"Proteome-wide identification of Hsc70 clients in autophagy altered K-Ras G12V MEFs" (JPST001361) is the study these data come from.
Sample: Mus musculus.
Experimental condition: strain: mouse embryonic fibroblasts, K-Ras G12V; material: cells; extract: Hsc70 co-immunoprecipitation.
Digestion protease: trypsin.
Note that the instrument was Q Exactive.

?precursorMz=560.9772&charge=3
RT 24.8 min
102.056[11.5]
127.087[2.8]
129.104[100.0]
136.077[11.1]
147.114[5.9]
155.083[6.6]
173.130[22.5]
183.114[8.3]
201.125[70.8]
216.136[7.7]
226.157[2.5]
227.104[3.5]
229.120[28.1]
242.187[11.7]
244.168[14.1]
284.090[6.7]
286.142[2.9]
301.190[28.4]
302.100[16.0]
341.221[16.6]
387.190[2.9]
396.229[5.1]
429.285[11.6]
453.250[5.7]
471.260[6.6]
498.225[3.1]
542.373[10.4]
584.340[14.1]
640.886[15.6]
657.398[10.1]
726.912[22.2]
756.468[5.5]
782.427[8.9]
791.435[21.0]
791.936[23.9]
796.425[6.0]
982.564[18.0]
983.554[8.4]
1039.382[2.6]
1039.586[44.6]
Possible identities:
1. VEGDIKGPEVDIKGPK [50%]
2. VEGDLKGPEVDIKGPK [50%]
Observed mass: 1679.910 Da
Explained peaks under the best match:
102.056[11.5] "immonium E"
127.087[2.8] "internal-GP-CO"
129.104[100.0] "y1-H2O"
136.077[11.1] "n/a"
147.114[5.9] "y1"
155.083[6.6] "internal-GP"
173.130[22.5] "n/a"
183.114[8.3] "n/a"
201.125[70.8] "a2"
216.136[7.7] "n/a"
226.157[2.5] "y2-H2O"
227.104[3.5] "internal-PE"
229.120[28.1] "b2"
242.187[11.7] "internal-IK"
244.168[14.1] "y2"
284.090[6.7] "internal-EGD-H2O"
286.142[2.9] "b3"
301.190[28.4] "y3"
302.100[16.0] "internal-EGD"
341.221[16.6] "n/a"
387.190[2.9] "n/a"
396.229[5.1] "n/a"
429.285[11.6] "y4"
453.250[5.7] "n/a"
471.260[6.6] "n/a"
498.225[3.1] "n/a"
542.373[10.4] "y5"
584.340[14.1] "y11++"
640.886[15.6] "y12++"
657.398[10.1] "y6"
726.912[22.2] "y14++"
756.468[5.5] "y7"
782.427[8.9] "y15-H2O++"
791.435[21.0] "y15++"
791.936[23.9] "y15++ M+1"
796.425[6.0] "b8"
982.564[18.0] "y9"
983.554[8.4] "n/a"
1039.382[2.6] "n/a"
1039.586[44.6] "y10"